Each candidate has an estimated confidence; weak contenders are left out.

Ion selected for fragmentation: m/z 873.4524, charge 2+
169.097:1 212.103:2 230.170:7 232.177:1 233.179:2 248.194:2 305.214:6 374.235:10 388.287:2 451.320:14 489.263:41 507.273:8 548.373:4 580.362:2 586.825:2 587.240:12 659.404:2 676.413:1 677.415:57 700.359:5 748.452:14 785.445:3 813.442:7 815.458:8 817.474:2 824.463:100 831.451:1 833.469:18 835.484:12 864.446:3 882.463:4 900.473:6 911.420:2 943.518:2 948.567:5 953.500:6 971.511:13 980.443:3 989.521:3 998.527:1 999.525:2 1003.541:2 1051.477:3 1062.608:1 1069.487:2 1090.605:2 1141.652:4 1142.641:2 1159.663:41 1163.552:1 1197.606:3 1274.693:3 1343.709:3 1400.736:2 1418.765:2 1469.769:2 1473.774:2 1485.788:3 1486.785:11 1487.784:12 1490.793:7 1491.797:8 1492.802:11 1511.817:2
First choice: [TMTpro]-S[Phospho]DPNLSAPEK[TMTpro]
Certainty: 0.99
Modified residues: a TMTpro tag on the N-terminus, phosphorylation on S1 and a TMTpro tag on K10
Formula: C60[13C]14H123N14[15N]4O27P
Calculated mass: 1744.8894 Da
Precursor error: +0.5 ppm
Intensity explained: 70%
Bond coverage: 9 of 9
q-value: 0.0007
Protein's organism: Homo sapiens
Order taken from the database: none
Matched peaks:
- 451.320: y1
- 580.362: y2
- 677.415: y3
- 748.452: y4
- 835.484: y5
- 948.567: y6
- 1062.608: y7
- 1159.663: y8
- 1274.693: y9
- 587.240: b2
- 911.420: b5
- 1069.487: b7
- 659.404: y3-18
- 817.474: y5-18
- 1141.652: y8-18
- 1142.641: y8-17
- 489.263: b2-98
- 700.359: b4-98
- 813.442: b5-98
- 900.473: b6-98
- 980.443: b6-18
- 971.511: b7-98
- 1051.477: b7-18
- 1197.606: b9-98
- 824.463: precursor-98^2
- 864.446: precursor-18^2
- 169.097: int(AP)
- 212.103: int(PN)
- 305.214: cleaved tag

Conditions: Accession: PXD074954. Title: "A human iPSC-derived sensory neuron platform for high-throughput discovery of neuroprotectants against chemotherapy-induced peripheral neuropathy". In terms of species, the sample is from Homo sapiens. Conditions of this sample: run type: fraction series; extract: Fe-NTA phosphopeptide enrichment; fraction: 11. Proteins were digested with trypsin. Spectra from Orbitrap Ascend, fragmentation method HCD.